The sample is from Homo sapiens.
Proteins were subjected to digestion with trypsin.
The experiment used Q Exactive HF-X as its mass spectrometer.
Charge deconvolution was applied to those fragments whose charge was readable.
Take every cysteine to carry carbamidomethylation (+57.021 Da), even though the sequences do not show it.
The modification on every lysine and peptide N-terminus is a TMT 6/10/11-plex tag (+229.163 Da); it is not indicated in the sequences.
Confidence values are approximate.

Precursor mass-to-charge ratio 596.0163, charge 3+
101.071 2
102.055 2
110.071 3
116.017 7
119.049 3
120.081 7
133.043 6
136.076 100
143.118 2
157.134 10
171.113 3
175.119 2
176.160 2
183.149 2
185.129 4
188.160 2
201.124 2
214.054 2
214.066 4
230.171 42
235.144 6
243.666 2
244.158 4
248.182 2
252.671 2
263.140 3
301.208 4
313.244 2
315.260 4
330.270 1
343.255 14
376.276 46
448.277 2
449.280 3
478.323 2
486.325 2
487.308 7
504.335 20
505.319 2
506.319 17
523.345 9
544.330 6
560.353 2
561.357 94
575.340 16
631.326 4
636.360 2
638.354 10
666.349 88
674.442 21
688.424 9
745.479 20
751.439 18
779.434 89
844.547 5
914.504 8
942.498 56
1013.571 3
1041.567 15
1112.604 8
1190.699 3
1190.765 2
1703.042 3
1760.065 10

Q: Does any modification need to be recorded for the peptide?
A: No, there is none to report.

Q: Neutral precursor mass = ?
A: 1785.027 Da, obtained as 3 × (m/z − 1.00728).

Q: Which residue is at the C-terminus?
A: Lysine, i.e. K.

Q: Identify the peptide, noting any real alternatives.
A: LYCIYVAIGQK, probability 99%

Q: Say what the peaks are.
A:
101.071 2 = immonium Q
102.055 2 = unknown
110.071 3 = unknown
116.017 7 = unknown
119.049 3 = unknown
120.081 7 = unknown
133.043 6 = immonium C(cam)
136.076 100 = immonium Y
143.118 2 = int VA-28
157.134 10 = int AI-28
171.113 3 = int VA
175.119 2 = unknown
176.160 2 = unknown
183.149 2 = unknown
185.129 4 = int AI
188.160 2 = unknown
201.124 2 = unknown
214.054 2 = unknown
214.066 4 = unknown
230.171 42 = intact tag
235.144 6 = int YV-28
243.666 2 = unknown
244.158 4 = y2-17(2+)
248.182 2 = unknown
252.671 2 = y2(2+)
263.140 3 = int YV
301.208 4 = unknown
313.244 2 = unknown
315.260 4 = a1
330.270 1 = unknown
343.255 14 = b1
376.276 46 = y1
448.277 2 = unknown
449.280 3 = unknown
478.323 2 = a2
486.325 2 = y2-18
487.308 7 = y2-17
504.335 20 = y2
505.319 2 = unknown
506.319 17 = b2
523.345 9 = unknown
544.330 6 = y3-17
560.353 2 = unknown
561.357 94 = y3
575.340 16 = unknown
631.326 4 = unknown
636.360 2 = unknown
638.354 10 = a3
666.349 88 = b3
674.442 21 = y4
688.424 9 = unknown
745.479 20 = y5
751.439 18 = a4
779.434 89 = b4
844.547 5 = y6
914.504 8 = a5
942.498 56 = b5
1013.571 3 = a6
1041.567 15 = b6
1112.604 8 = b7
1190.699 3 = unknown
1190.765 2 = unknown
1703.042 3 = unknown
1760.065 10 = unknown

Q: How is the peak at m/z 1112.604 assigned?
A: At m/z 1112.604: b7, corresponding to the first 7 residues (LYCIYVA), charge 1+.

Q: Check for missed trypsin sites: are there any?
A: It has none.

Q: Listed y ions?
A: y1, y2, y3, y4, y5 and y6.

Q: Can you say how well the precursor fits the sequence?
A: Error +0.3 ppm vs. calculated m/z 596.0161.